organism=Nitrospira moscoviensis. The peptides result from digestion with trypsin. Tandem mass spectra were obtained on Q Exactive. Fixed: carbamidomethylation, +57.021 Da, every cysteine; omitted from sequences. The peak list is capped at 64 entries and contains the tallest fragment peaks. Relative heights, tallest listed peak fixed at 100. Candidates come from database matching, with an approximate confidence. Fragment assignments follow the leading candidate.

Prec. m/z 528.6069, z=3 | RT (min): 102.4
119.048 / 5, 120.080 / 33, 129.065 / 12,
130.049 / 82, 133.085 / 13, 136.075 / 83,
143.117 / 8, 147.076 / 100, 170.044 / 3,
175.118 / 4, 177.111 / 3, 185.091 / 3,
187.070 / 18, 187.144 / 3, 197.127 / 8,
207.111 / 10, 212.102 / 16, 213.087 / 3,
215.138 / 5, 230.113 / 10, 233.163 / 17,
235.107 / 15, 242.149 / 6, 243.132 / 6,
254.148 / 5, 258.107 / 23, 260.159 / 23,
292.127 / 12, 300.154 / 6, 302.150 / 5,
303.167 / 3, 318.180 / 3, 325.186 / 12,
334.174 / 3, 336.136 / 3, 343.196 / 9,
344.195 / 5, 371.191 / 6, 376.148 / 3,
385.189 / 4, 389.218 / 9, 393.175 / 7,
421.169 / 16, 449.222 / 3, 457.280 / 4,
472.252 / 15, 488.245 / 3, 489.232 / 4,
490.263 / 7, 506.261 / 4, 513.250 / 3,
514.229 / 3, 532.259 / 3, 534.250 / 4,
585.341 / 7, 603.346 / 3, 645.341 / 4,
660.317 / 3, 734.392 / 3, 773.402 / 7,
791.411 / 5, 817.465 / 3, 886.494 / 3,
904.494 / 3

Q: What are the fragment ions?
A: 147.076 [y1], 260.159 [y2], 389.218 [b3], 490.263 [b4], 603.346 [b5], 734.392 [b6], 791.411 [b7], 904.494 [b8], 129.065 [y1-18], 130.049 [y1-17], 242.149 [y2-18], 243.132 [y2-17], 371.191 [y3-18], 472.252 [b4-18], 585.341 [b5-18], 773.402 [b7-18], 886.494 [b8-18], 233.163 [a2], 187.070 [internal GE], 187.144 [internal TI-28], 197.127 [internal TI-18], 207.111 [internal YA-28], 212.102 [internal QT-18], 215.138 [internal TI], 230.113 [internal QT], 235.107 [internal YA], 258.107 [internal AGE], 292.127 [internal YAG], 300.154 [internal GEI], 302.150 [internal IMG], 325.186 [internal LQT-18], 334.174 [internal GIY], 343.196 [internal LQT], 421.169 [internal YAGE], 120.080 [immonium F], 136.075 [immonium Y]

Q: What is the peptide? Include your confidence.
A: FLQTIMGIYAGEIQ
ID confidence: near certain, 99%
Other contenders: nothing close

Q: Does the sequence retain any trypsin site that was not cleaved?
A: No, none.

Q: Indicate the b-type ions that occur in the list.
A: b3, b4, b5, b6, b7 and b8.

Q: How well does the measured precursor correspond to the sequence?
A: Theoretical m/z = 528.6094, thus error = -4.8 ppm.

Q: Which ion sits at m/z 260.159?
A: Ion y2 is the peak at m/z 260.159: the last 2 residues (IQ), charge 1+.